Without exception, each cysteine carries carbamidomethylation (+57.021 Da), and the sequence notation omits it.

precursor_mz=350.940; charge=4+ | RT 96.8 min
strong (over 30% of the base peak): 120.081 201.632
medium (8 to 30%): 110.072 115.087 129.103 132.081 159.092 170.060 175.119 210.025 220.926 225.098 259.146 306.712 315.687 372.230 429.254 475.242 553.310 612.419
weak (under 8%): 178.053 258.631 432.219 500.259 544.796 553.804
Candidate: ASHTFNLLDARR, 99%
Molecular formula: C60H97N21O18; Intensity explained: 64%; Bond coverage: 7 of 11; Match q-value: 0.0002; Protein's organism: Pseudomonas putida; Measured neutral mass: 1399.731 Da; Order not fixed by the main ion series: A1-H3, T4-F5, A10-R11
Fragment assignments:
110.072,H immonium
120.081,F immonium
175.119,y1
201.632,y3^2
225.098,int(SH)
259.146,y4^2
315.687,y5^2
372.230,y6^2
429.254,y7^2
500.259,y4-NH3
544.796,y9-NH3^2
553.310,y9^2

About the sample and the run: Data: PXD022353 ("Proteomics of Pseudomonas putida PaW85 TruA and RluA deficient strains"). The biological source of the sample is Pseudomonas putida KT2440. The peptides result from digestion with trypsin. Instrument | LTQ Orbitrap XL.